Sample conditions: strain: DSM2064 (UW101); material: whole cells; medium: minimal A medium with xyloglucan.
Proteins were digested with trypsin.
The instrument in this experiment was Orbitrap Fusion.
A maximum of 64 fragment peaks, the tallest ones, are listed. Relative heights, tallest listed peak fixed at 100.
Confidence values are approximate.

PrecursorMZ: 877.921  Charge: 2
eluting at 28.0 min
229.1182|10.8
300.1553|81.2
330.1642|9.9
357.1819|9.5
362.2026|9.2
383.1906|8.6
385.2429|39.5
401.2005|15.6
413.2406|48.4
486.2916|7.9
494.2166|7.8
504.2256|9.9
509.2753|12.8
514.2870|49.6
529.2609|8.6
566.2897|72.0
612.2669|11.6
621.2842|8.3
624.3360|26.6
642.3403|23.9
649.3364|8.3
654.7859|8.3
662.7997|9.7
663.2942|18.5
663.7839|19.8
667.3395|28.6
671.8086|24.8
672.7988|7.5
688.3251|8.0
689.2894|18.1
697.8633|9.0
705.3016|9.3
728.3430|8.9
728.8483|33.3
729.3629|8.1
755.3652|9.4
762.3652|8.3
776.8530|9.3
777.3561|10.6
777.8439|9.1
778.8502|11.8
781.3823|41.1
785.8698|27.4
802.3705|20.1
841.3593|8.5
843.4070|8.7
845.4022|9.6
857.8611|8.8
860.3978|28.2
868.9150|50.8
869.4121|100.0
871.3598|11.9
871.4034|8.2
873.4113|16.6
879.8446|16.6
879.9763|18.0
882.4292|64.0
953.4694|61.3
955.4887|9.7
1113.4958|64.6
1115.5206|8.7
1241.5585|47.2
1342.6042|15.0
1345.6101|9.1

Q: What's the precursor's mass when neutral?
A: 1753.827 Da [(m/z − 1.00728) × 2].

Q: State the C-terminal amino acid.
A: Lysine, symbol K.

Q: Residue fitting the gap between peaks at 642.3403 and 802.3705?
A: Spacing 160.0302 -> cysteine (C) with carbamidomethylation, residue mass 160.0306.

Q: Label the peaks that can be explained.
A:
362.2026 → y3
509.2753 → y4
566.2897 → y5
667.3395 → y6
781.3823 → y7
882.4292 → y8
953.4694 → y9
1113.4958 → y10
1241.5585 → y11
621.2842 → y11^2
1342.6042 → y12
671.8086 → y12^2
728.3430 → y13^2
785.8698 → y14^2
300.1553 → b3
413.2406 → b4
514.2870 → b5
642.3403 → b6
802.3705 → b7
873.4113 → b8
649.3364 → y6-H2O
662.7997 → y12-H2O^2
663.2942 → y12-NH3^2
776.8530 → y14-H2O^2
777.3561 → y14-NH3^2
624.3360 → b6-H2O
385.2429 → a4
486.2916 → a5
868.9150 → prec-H2O^2
869.4121 → prec-NH3^2
229.1182 → internal LD
330.1642 → internal DIT

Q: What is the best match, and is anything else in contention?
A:
#1 ALDITQC[Carbamidomethyl]ATNTGFNTK [confident]

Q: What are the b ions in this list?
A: b3, b4, b5, b6, b7 and b8.

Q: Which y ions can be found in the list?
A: y3, y4, y5, y6, y7, y8, y9, y10, y11, y12, y13 and y14.

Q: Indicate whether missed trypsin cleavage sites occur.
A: Missed sites: 0.

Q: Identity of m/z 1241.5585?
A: Peak at m/z 1241.5585, assigned y11: the last 11 residues (QCATNTGFNTK), charge 1+.